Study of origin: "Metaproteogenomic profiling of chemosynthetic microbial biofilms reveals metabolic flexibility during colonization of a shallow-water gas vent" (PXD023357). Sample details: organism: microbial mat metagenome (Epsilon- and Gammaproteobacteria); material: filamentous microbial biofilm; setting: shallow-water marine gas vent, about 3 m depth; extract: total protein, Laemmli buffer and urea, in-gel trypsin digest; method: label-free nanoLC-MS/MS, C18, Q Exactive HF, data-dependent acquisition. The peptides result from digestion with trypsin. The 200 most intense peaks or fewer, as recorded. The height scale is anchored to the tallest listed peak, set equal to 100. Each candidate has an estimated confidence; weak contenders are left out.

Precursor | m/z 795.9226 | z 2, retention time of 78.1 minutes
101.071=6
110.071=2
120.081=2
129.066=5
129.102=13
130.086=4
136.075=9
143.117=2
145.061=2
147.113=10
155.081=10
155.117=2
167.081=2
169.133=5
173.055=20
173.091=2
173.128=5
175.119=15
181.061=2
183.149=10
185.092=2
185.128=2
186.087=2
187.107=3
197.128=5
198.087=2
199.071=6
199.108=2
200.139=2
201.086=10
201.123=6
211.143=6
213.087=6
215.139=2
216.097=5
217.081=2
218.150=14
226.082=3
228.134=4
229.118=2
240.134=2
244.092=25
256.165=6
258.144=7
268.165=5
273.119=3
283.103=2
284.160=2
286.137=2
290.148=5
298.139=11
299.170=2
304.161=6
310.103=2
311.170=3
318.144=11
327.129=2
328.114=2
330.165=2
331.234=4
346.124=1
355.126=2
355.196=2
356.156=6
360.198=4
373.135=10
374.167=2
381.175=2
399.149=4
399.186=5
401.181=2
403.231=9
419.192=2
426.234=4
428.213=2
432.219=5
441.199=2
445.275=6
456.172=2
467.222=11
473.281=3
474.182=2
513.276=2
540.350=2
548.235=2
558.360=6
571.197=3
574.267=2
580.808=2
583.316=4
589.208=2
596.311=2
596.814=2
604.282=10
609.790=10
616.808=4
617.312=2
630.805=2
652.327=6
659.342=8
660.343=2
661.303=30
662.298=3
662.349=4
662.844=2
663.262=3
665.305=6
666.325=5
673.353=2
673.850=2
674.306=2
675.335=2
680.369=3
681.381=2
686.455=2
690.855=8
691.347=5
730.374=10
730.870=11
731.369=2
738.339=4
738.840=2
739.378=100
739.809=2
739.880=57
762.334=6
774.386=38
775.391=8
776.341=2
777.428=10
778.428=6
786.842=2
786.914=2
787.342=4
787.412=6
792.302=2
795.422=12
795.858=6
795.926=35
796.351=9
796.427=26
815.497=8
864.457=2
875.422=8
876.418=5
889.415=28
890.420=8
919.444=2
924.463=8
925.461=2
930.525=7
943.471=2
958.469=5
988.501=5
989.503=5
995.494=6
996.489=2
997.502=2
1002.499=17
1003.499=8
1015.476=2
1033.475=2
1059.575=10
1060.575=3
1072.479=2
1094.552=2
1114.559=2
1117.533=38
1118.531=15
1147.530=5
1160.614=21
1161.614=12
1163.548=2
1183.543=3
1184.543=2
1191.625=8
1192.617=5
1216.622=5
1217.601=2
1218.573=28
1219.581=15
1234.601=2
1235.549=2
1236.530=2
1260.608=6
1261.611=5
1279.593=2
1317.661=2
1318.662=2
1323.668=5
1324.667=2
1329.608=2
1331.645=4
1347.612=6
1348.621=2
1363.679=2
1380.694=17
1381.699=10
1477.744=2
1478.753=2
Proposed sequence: IPGYTEDEKLNIAK
Posterior probability: 99%
Cleavages seen: 13 of 13
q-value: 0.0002
Measured neutral mass: 1589.831 Da
Order not fixed by the main ion series: none
Marked peaks: 129.102 = y1-18 | 130.086 = y1-17 | 136.075 = imm Y | 147.113 = y1 | 183.149 = a2 | 200.139 = y2-18 | 201.123 = y2-17 | 211.143 = b2 | 218.150 = y2 | 268.165 = b3 | 299.170 = internal NIA | 318.144 = internal PGY | 328.114 = internal TED-18 | 331.234 = y3 | 346.124 = internal TED | 419.192 = internal PGYT | 445.275 = y4 | 548.235 = internal PGYTE | 558.360 = y5 | 580.808 = y10^2 | 630.805 = b11^2 | 662.349 = y11^2 | 663.262 = internal PGYTED | 686.455 = y6 | 690.855 = y12^2 | 730.374 = y13-18^2 | 730.870 = y13-17^2 | 731.369 = y13-17^2+i | 739.378 = y13^2 | 739.880 = y13^2+i | 776.341 = b7 | 786.914 = precursor-18^2 | 787.412 = precursor-17^2 | 795.926 = precursor^2 | 796.427 = precursor^2+i | 815.497 = y7 | 930.525 = y8 | 1015.476 = b9-18 | 1033.475 = b9 | 1059.575 = y9 | 1060.575 = y9+i | 1160.614 = y10 | 1161.614 = y10+i | 1260.608 = b11 | 1261.611 = b11+i | 1323.668 = y11 | 1324.667 = y11+i | 1363.679 = y12-17 | 1380.694 = y12 | 1381.699 = y12+i | 1477.744 = y13 | 1478.753 = y13+i
Likely also present: DGAETDLDLGHYER (2+), giving 173.055 = b2 | 175.119 = y1 | 244.092 = b3 | 304.161 = y2 | 373.135 = b4 | 467.222 = y3 | 474.182 = b5 | 589.208 = b6 | 604.282 = y4 | 661.303 = y5 | 774.386 = y6 | 889.415 = y7 | 1002.499 = y8 | 1218.573 = y10 | 1347.612 = y11